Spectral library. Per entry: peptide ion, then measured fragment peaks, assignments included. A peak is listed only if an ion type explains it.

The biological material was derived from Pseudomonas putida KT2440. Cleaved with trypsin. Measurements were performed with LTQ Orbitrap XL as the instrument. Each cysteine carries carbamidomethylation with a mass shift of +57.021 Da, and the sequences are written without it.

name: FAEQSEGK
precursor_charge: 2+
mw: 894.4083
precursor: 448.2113
MZ: [120.081,191.117,84.081,677.306,129.102,219.112,748.347,204.134,420.208,659.296,548.263,102.055,147.113,531.237,333.177]
rel: [100,38,26,21,20,18,14,12,7,4,3,1,1,1,1]
ann: ["imm. F","a2","imm. K-NH3","y6","y1-H2O","b2","y7","y2","y4","y6-H2O","y5","imm. E","y1","y5-NH3","y3"]
Conf.: 99%

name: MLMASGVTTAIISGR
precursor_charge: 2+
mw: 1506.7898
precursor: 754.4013
MZ: [245.131,217.137,818.470,1061.591,974.562,1132.629,1263.681,376.173,104.053,432.256,717.423,175.118,917.537,319.172]
rel: [100,83,76,76,61,48,30,22,18,15,13,11,10,5]
ann: ["b2","a2","y8","y11","y10","y12","y13","b3","imm. M","y4","y7","y1","y9","y3"]
Conf.: 99%